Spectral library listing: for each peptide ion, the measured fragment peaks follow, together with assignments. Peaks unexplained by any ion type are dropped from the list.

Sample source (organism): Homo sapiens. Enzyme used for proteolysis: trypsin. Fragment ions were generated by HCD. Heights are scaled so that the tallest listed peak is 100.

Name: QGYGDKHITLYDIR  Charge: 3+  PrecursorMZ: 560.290
101.07 9 a1
110.07 25 immonium H
136.08 49 immonium Y
158.09 9 a2
168.08 9 b2-H2O
175.12 31 y1
186.09 4 b2
271.18 6 y2-NH3
288.20 100 y2
403.23 5 y3
503.19 11 b5-H2O
566.29 7 y4
679.38 10 y5
780.42 30 y6
893.51 11 y7
Certainty: 99%

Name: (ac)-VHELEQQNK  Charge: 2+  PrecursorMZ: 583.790
110.07 100 immonium H
129.10 41 y1-H2O
130.09 5 y1-NH3
147.11 10 y1
239.11 5 int. HE-CO
249.10 8 int. HE-H2O
261.16 21 y2
267.11 13 int. HE
279.14 45 b2
372.19 7 y3-NH3
408.19 39 b3
521.27 9 b4
646.32 10 y5
650.32 10 b5
759.40 23 y6
778.37 7 b6
888.44 9 y7
Certainty: 90%